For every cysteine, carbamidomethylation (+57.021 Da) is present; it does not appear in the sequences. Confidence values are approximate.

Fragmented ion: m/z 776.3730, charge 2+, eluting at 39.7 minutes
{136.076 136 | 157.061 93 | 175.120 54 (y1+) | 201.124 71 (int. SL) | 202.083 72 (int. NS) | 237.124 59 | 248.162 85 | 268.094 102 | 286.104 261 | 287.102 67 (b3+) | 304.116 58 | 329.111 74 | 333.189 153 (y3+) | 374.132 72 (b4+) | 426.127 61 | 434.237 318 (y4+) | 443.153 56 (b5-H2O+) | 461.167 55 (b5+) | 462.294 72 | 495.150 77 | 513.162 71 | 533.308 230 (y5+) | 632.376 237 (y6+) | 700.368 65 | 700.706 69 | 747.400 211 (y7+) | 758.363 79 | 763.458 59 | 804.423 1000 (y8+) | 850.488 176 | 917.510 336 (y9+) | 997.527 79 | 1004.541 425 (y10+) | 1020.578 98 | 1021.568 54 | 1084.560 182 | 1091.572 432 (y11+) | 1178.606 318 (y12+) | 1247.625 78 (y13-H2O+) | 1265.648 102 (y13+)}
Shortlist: {"GDNSSSSLGDVVTGTR": 0.99}
Modified residues: none; Elemental formula: C60H102N20O28; Monoisotopic mass: 1550.7172 Da; Precursor error: +9.1 ppm; Matched intensity: 68%; Bonds covered: 12 of 15; Taxon: Homo sapiens; Neutral mass: 1550.731 Da; Order not fixed by the main ion series: G1-N3, G14-T15

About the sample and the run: The sample under study is from Homo sapiens. MS/MS fragmentation: HCD.